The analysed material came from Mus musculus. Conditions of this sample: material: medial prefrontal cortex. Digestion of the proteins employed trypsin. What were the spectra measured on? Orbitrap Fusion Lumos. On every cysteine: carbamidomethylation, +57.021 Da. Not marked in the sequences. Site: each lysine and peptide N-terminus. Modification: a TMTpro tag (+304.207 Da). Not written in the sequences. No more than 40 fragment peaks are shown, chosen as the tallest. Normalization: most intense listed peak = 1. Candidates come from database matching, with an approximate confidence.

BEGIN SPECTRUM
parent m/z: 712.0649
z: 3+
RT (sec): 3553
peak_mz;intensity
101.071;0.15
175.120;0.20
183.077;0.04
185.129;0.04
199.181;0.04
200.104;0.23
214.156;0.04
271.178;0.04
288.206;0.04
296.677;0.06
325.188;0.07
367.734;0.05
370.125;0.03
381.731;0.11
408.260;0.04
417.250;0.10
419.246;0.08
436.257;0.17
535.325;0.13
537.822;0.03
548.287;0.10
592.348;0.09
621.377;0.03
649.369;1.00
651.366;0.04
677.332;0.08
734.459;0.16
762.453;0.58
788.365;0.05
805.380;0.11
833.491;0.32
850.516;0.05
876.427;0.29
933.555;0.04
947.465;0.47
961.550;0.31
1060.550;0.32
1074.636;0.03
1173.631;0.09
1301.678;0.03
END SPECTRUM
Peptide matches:
#1 MVGGIAQIIAAQEEMLR, 0.99
Elemental formula: C86[13C]7H161N23[15N]2O27S2 | Share of listed intensity explained: 86% | Order taken from the database: A11-Q12
Annotated peaks: Imm-Q at 101.071 | y1 at 175.120 | internal IA at 185.129 | internal AQ at 200.104 | y2-NH3 at 271.178 | y2 at 288.206 | a1 at 408.260 | y3 at 419.246 | b1 at 436.257 | b2 at 535.325 | y4 at 548.287 | b3 at 592.348 | a4 at 621.377 | b4 at 649.369 | y5 at 677.332 | a5 at 734.459 | b5 at 762.453 | y6-NH3 at 788.365 | b6 at 833.491 | y7 at 876.427 | a7 at 933.555 | y8 at 947.465 | b7 at 961.550 | y9 at 1060.550 | b8 at 1074.636 | y10 at 1173.631